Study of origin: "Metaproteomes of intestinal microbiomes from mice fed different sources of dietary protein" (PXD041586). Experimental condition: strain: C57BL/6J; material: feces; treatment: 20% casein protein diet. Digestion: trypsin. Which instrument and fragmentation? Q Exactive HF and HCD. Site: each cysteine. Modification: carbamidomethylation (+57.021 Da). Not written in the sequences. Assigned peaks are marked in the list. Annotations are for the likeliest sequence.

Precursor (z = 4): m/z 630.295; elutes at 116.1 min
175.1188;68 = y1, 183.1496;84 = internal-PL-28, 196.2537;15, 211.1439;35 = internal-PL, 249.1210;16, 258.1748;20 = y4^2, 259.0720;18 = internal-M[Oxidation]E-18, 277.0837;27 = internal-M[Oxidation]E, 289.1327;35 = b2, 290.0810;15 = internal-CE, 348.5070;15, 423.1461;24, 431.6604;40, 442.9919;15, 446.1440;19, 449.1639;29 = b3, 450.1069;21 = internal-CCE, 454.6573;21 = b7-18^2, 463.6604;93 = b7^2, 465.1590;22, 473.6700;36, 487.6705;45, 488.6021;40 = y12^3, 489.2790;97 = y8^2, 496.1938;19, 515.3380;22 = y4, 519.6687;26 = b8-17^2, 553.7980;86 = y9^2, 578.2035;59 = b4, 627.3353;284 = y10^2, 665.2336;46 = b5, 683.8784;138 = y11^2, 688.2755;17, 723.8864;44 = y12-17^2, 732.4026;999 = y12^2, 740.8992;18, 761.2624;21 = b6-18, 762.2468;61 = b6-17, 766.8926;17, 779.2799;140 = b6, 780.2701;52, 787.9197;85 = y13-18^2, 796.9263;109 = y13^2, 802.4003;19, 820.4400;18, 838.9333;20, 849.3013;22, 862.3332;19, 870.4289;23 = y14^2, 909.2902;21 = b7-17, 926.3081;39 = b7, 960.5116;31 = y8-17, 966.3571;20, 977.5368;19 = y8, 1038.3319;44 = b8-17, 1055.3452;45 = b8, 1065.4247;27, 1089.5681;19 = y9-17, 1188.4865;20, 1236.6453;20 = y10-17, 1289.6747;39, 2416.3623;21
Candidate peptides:
* KCCESNM[Oxidation]EPLFEGYIEALRR 99%
Chemical formula: C106H168N30O35S3
Calculated mass: 2517.1451 Da
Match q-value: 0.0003
Order not shown by the fragments: K1-C2, G13-E16, A17-R19